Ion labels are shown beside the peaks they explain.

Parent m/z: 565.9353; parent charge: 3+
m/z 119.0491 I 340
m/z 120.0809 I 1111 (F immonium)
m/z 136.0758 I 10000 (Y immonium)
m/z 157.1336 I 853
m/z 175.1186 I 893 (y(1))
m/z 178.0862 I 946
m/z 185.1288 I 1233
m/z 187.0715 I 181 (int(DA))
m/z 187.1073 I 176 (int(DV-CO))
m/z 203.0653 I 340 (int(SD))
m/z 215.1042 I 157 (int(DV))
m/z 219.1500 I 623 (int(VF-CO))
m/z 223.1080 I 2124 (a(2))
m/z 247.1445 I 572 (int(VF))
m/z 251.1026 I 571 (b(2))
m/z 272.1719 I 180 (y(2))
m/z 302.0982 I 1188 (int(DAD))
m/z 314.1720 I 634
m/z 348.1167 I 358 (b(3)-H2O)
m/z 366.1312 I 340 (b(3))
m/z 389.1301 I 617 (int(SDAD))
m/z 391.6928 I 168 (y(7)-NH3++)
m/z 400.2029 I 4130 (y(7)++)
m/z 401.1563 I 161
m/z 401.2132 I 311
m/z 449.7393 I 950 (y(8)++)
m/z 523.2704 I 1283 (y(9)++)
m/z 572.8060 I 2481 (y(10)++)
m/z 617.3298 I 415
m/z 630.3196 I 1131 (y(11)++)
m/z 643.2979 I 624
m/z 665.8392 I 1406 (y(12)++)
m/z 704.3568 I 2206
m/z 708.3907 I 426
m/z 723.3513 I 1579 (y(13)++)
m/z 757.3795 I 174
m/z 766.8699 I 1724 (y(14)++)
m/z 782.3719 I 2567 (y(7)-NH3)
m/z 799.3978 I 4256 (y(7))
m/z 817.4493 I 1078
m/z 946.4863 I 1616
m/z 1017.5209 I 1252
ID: YSDADVFVPC[Carbamidomethyl]GGRPR
Confidence: 0.99
Modifications: carbamidomethylation on C10
Precursor error: +0.3 ppm
Intensity explained: 77%
Bond coverage: 10 of 14
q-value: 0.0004
Protein: NAD-specific glutamate dehydrogenase (LMXM_15_1010, E9AQA0)
Position in protein: 761-775

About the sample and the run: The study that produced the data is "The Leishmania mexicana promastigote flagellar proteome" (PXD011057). Source organism: Leishmania mexicana MHOM/GT/2001/U1103. Sample conditions: run type: fraction series; time: promastigote stage; material: deflagellated cell bodies; extract: detergent-soluble (1% octylglucoside supernatant); fraction: gel slice 3. The protein sample was treated with trypsin for digestion. Spectra from Q Exactive.